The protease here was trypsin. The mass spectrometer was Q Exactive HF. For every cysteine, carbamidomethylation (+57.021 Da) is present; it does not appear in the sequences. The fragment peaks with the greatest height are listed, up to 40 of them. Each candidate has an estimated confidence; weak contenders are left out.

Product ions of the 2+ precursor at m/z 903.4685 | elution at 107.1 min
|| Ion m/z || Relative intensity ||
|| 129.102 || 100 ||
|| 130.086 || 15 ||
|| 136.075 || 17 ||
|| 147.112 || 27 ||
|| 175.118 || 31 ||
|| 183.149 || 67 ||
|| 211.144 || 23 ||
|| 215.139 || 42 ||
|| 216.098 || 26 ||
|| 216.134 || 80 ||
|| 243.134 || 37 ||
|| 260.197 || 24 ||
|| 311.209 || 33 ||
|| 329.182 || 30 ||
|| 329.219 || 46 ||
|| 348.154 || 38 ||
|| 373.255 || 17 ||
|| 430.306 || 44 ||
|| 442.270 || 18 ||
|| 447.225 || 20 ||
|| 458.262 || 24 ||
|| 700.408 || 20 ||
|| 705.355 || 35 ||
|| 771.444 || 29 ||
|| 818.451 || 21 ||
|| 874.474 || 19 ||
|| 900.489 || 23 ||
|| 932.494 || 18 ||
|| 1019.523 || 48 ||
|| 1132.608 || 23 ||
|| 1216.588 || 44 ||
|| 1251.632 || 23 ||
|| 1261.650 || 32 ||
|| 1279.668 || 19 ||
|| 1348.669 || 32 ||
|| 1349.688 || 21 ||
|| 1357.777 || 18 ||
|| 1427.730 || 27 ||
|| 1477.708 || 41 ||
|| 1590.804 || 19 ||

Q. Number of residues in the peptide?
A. Its length is 16 residues.

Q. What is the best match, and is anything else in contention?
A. SKIESELSNICDGILK
Estimated confidence: 0.99

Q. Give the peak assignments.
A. 129.102 y1-H2O, 130.086 y1-NH3, 147.112 y1, 216.134 b2, 260.197 y2, 311.209 b3-H2O, 329.219 b3, 430.306 y4, 458.262 b4, 705.355 y6, 818.451 y7, 932.494 y8, 1019.523 y9, 1132.608 y10, 1261.650 y11, 1348.669 y12, 1477.708 y13, 1590.804 y14
Likely co-fragmented peptide: LETIGNLVHDSVPISNDEANNVVVR (3+, m/z 902.13): 175.118 y1, 243.134 b2, 373.255 y3, 700.408 y6, 771.444 y7, 900.489 y8, 1216.588 y11